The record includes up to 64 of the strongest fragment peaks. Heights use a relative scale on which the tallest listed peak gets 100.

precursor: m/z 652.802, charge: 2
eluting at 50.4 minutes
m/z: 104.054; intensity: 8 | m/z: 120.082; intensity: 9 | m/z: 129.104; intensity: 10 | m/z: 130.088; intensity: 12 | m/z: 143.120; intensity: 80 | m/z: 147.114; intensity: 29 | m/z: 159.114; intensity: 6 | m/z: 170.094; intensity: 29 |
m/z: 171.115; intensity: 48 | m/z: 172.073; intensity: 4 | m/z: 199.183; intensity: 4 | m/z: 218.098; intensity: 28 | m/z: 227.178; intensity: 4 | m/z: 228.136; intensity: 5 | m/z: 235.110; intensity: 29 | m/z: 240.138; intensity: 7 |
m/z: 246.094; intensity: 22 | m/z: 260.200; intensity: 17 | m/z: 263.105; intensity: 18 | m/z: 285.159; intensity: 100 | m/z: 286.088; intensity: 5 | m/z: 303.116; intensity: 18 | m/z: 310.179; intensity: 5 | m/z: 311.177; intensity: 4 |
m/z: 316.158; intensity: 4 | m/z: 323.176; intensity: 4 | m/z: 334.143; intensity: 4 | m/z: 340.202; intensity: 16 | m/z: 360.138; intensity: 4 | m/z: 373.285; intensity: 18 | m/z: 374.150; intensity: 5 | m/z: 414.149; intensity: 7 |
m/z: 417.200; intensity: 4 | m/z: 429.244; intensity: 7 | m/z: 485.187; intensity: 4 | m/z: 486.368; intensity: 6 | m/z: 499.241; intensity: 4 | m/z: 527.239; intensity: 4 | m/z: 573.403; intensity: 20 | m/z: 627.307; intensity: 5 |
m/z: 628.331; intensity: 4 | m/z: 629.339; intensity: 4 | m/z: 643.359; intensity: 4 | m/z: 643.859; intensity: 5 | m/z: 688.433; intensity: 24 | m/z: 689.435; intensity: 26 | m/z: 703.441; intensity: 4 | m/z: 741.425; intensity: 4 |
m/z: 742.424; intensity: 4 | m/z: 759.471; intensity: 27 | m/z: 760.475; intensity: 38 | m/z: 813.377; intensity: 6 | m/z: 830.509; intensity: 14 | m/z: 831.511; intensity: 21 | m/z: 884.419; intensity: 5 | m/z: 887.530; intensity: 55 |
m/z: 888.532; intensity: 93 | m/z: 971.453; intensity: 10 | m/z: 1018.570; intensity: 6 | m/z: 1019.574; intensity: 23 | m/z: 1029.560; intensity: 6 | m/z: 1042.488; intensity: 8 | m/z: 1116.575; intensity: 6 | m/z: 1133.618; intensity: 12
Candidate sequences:
- DFASAWTTDYK	probable, 90%
Molecular formula: C60H81N13O20 | Bond coverage: 7 of 10 | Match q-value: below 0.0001 | Order not shown by the fragments: D1-F2, T7-D9
Marked peaks: [(235.110, "a2"), (147.114, "y1"), (263.105, "b2"), (130.088, "y1-NH3"), (971.453, "y8"), (129.104, "y1-H2O"), (120.082, "imm F"), (1042.488, "y9"), (813.377, "y6"), (627.307, "y5"), (310.179, "y2"), (884.419, "y7"), (334.143, "b3")]

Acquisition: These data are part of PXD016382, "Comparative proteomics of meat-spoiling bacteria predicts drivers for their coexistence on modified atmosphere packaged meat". Conditions of this sample: material: bacterial cells; medium: meat simulation medium; time: exponential growth phase. Proteins were subjected to digestion with trypsin. Fragmentation was carried out by HCD, with Q Exactive HF-X as the instrument.